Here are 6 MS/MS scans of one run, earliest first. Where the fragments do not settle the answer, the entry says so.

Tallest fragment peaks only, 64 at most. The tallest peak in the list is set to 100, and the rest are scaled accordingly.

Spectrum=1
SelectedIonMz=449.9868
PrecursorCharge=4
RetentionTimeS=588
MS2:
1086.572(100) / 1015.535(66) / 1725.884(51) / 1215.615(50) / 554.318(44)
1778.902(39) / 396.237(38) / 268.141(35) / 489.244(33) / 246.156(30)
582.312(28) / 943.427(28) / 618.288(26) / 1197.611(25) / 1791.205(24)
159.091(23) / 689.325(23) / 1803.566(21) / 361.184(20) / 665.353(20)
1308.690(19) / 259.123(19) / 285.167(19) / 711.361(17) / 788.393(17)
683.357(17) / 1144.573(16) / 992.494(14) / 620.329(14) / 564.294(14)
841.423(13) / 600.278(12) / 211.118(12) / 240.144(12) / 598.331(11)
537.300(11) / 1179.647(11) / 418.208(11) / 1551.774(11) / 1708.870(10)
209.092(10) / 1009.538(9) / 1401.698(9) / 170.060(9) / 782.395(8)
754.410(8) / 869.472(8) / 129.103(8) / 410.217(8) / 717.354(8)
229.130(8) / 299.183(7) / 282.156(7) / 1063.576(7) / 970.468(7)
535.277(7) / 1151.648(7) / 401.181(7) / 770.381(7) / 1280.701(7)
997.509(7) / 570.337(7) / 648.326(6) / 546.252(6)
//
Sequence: [Gln->pyro-Glu]-QRKWEAAREAEQRR
Estimated confidence: strong
Competing matches: none close
Mods: cyclisation to pyroglutamate on the N-terminus | Monoisotopic mass: 1795.9190 Da | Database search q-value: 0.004 | Order taken from the database: Q1-R2, A7-R8, E9-R14
Assignments:
imm(W)	159.091
a2	240.144
b2	268.141
QR internal	285.167
AAR internal	299.183
b3	396.237
b7-18^2	418.208
y9-17^2	535.277
a4	554.318
b4-18	564.294
b4	582.312
b5	711.361
y6-18	770.381
b6	782.395
y6	788.393
b8-17	992.494
y8-18	997.509
b8	1009.538
y8	1015.535
y9	1086.572
y10-18	1197.611
y10	1215.615
y11	1401.698

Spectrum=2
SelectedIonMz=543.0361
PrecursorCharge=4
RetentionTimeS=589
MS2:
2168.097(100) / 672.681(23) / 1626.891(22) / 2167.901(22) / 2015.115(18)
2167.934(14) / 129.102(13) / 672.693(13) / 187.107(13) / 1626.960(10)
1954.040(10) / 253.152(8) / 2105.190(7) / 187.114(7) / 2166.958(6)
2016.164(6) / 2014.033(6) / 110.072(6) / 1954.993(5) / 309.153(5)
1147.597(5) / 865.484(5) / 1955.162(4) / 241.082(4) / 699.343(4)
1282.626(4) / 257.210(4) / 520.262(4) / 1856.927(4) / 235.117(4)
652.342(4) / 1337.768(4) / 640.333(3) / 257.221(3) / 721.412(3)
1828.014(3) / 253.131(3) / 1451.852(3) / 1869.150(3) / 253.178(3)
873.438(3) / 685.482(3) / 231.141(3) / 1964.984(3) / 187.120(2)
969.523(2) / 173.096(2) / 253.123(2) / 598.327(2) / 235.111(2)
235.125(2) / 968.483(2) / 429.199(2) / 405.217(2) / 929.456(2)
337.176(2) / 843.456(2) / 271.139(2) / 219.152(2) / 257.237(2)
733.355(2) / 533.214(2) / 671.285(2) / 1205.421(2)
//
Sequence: DVTKLKSDTAAAAVRQM[Oxidation]NPH
Estimated confidence: moderate
Competing matches: none close
Assignments:
imm(H)	110.072
a2	187.107
y2	253.131
y9^2	520.262
y18^3	652.342
y13^2	699.343
y8	968.483
y12	1282.626
y18	1954.993
b19	2014.033

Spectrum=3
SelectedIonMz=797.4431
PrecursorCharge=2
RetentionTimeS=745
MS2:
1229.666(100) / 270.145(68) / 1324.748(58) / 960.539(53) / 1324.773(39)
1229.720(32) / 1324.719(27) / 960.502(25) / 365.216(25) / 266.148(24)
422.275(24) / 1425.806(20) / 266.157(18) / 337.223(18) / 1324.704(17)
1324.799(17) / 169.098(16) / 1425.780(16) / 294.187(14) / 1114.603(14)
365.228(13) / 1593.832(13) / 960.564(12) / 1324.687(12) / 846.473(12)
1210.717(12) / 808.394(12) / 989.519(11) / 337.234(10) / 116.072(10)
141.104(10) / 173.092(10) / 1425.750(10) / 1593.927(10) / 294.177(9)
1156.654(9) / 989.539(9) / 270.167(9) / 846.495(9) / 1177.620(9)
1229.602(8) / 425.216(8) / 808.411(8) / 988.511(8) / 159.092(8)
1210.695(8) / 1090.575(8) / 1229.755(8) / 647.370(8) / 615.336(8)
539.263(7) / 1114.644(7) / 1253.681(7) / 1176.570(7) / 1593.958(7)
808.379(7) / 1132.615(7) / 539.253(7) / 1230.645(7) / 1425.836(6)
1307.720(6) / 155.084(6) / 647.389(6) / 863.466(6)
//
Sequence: APPVPPVKPGAGAANPGP
Estimated confidence: very strong
Competing matches: none close
Mods: none | Monoisotopic mass: 1592.8675 Da | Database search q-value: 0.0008 | Order taken from the database: A1-P2, P6-K8, P9-A14
Assignments:
y1	116.072
a2	141.104
b2	169.098
y2	173.092
b3	266.148
y3	270.145
a4	337.223
b4	365.216
PPVK internal	422.275
PGAGAA internal	425.216
y14^2	615.336
y10	808.394
y13	1132.615
b14	1210.695
y14	1229.666
b15-17	1307.720
b15	1324.748
y16	1425.780

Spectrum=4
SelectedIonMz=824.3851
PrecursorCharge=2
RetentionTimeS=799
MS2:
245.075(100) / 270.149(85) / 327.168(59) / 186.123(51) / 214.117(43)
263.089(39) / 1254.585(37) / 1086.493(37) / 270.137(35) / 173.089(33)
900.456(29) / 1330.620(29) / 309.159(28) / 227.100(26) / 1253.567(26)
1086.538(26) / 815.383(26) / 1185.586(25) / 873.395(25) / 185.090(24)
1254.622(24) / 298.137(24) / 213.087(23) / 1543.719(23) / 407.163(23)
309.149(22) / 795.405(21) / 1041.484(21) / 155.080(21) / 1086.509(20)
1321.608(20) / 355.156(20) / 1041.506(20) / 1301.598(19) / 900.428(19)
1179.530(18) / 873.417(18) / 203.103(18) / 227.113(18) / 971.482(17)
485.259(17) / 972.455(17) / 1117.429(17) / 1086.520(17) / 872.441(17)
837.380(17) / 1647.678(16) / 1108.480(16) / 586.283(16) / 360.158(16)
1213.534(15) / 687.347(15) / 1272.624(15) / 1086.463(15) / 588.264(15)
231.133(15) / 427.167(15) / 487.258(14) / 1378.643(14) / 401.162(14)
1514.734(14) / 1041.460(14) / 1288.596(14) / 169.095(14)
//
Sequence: NVTADKDGVADVSIED
Estimated confidence: strong
Competing matches: none close
Mods: none | Monoisotopic mass: 1646.7635 Da | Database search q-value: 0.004 | Order taken from the database: N1-V2, T3-V9
Assignments:
a2	186.123
b2	214.117
y2-18	245.075
y2	263.089
b3-17	298.137
precursor-18^2	815.383
b9	900.456
b10	971.482
b11	1086.509
b12	1185.586
b13-18	1254.585
b13	1272.624
b15	1514.734

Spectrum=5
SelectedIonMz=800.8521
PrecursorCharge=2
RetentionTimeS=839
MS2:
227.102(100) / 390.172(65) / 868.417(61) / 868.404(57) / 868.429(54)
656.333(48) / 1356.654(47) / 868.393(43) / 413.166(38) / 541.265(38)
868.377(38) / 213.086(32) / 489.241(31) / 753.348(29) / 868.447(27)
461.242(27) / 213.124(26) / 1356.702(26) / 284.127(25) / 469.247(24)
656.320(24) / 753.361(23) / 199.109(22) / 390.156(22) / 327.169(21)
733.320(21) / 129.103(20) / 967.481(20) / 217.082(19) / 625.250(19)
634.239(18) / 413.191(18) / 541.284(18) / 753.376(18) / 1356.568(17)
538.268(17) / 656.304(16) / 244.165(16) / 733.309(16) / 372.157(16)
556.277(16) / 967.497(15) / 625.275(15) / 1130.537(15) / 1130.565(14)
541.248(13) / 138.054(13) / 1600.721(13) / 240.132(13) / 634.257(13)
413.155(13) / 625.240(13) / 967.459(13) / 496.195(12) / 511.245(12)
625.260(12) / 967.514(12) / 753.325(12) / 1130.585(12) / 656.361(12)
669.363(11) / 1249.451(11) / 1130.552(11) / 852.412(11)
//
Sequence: DEPEYVPDPDAEKP
Estimated confidence: strong
Competing matches: none close
Mods: none | Monoisotopic mass: 1599.6940 Da | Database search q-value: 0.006 | Order taken from the database: D1-E2, P3-E4, P7-D8, P9-E12, K13-P14
Assignments:
a2	217.082
y2	244.165
y5-18	541.265
b5	634.239
y6	656.320
b6	733.309
y7-18	753.348
y8	868.404
y9	967.481
y10	1130.537
y12	1356.654

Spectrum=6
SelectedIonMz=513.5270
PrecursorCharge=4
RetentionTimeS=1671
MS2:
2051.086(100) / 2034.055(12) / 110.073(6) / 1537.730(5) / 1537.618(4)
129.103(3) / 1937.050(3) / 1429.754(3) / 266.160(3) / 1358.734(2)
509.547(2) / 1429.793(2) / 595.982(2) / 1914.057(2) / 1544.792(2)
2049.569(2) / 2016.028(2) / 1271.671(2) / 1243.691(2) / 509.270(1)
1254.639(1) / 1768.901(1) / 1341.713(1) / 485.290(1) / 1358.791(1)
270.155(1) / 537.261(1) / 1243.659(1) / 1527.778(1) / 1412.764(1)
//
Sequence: unknown

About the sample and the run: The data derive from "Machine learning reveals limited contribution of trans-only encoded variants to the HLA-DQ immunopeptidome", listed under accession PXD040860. The sample comes from Homo sapiens. Experimental condition: run type: fraction series; strain: IHW09090; material: HLA-homozygous B lymphoblastoid cells; medium: RPMI with 15% fetal bovine serum and sodium pyruvate; extract: HLA-DQ-bound peptides (SPVL3 antibody affinity eluate); fraction: RP-HPLC fraction 18. The peptides were analyzed without enzymatic digestion. The measurements were made on TripleTOF 5600.